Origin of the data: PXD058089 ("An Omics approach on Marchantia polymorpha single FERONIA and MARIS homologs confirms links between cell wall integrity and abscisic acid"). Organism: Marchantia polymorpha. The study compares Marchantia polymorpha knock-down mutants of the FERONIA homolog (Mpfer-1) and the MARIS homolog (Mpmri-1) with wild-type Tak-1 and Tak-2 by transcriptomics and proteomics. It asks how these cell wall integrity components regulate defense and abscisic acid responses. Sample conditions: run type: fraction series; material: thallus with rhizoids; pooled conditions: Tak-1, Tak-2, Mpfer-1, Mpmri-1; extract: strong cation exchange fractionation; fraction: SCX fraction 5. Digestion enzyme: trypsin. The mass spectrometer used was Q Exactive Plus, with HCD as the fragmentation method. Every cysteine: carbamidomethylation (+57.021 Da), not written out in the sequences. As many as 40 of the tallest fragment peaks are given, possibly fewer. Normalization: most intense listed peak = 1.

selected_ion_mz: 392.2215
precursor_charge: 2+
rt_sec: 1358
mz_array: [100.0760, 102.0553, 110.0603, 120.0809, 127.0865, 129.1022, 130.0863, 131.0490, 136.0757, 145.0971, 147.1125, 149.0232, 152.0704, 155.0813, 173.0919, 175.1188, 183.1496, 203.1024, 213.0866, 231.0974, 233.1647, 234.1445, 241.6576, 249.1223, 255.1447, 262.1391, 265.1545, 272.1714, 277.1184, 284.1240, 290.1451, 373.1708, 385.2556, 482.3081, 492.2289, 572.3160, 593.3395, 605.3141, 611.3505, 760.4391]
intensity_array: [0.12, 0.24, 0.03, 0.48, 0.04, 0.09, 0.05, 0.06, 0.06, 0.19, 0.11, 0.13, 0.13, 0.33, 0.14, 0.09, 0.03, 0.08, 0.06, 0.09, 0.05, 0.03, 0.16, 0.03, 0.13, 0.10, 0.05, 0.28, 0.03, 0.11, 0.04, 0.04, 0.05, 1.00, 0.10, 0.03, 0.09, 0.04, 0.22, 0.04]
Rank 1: ATEPLPR 99%
Mods: none | Precursor error: -0.3 ppm | Backbone bonds with an ion: 5 of 6 | Observed mass: 782.428 Da
Matched peaks: 102.06 (imm(E)), 145.10 (a2), 155.08 (b2-18), 173.09 (b2), 175.12 (y1), 203.10 (int(TE-28)), 213.09 (int(TE-18)), 231.10 (int(TE)), 241.66 (y4(2+)), 255.14 (y2-17), 272.17 (y2), 284.12 (b3-18), 385.26 (y3), 482.31 (y4), 593.34 (y5-18), 611.35 (y5)